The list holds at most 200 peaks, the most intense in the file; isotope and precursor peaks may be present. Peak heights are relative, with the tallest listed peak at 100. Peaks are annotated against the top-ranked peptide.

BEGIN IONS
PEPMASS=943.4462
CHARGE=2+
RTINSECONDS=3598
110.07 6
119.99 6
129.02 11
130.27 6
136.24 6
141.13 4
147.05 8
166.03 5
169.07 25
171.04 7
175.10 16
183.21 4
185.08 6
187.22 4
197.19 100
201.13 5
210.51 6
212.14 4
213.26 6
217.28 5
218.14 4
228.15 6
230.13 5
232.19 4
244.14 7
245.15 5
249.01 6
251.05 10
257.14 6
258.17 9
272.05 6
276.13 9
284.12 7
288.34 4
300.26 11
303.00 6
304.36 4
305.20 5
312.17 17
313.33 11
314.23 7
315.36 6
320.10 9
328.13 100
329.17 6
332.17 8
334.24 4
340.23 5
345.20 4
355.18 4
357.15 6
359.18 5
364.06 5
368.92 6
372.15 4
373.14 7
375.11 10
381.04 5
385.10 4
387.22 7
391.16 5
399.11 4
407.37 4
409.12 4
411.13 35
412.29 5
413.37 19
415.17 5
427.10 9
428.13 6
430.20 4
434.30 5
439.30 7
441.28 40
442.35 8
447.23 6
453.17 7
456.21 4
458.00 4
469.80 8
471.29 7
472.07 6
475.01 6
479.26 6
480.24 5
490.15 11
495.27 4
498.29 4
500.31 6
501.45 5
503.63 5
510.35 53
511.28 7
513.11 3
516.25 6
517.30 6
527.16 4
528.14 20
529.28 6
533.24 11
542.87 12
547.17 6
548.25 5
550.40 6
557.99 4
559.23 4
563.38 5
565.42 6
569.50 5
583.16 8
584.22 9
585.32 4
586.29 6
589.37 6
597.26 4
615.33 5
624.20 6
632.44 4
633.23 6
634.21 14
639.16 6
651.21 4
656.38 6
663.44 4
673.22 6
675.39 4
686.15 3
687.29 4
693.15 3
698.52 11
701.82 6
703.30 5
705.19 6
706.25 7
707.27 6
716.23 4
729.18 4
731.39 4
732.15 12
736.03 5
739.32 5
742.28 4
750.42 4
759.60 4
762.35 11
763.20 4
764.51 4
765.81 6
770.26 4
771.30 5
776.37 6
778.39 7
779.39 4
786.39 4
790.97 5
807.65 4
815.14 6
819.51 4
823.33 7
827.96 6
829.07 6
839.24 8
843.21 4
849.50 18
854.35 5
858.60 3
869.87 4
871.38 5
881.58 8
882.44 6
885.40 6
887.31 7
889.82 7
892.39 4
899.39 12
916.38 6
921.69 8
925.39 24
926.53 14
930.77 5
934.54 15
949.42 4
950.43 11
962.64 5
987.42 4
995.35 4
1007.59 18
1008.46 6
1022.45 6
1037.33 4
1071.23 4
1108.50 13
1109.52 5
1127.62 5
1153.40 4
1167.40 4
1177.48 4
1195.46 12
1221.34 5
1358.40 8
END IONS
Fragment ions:
147.05	y1 +K
276.13	y2 +E
375.11	y3 +V
490.15	y4 +D
634.21	y6 +GS
762.35	y8 +GA
849.50	y9 +S
950.43	y10 +T
1007.59	y11 +G
1108.50	y12 +T
1195.46	y13 +S
1358.40	y14 +Y
197.19	b2 +[Delta:H(2)C(2)]-VA
328.13	b3 +M
441.28	b4 +L
528.14	b5 +S
778.39	b7 +YS
129.02	y1-H2O
258.17	y2-H2O
510.35	b5-H2O
169.07	a2
300.26	a3
413.37	a4
500.31	a5
934.54	precursor-H2O(2+)
442.35	b4+i
511.28	b5-H2O+i
529.28	b5+i
763.20	y8+i
779.39	b7+i
1008.46	y11+i
1109.52	y12+i
Sequence: [Delta:H(2)C(2)]-VAMLSYSTGTSGAGSDVEK
Confidence in the match: strong
Not ruled out: -
Modified residues: an acetaldehyde adduct on the N-terminus
Calculated monoisotopic mass: 1884.8775 Da
Mass error: +0.2 ppm
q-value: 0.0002
Neutral mass: 1884.878 Da
Order taken from the database: V1-A2, G12-A13, G14-S15

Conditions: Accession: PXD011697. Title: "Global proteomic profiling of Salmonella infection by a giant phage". Organism(s): Salmonella phage SPN3US. Recorded for this sample: material: cells; medium: M9CA medium with glucose. The digest was prepared with trypsin. The spectra were recorded on Orbitrap Fusion Lumos. Fragment tolerance: 0.5 m/z.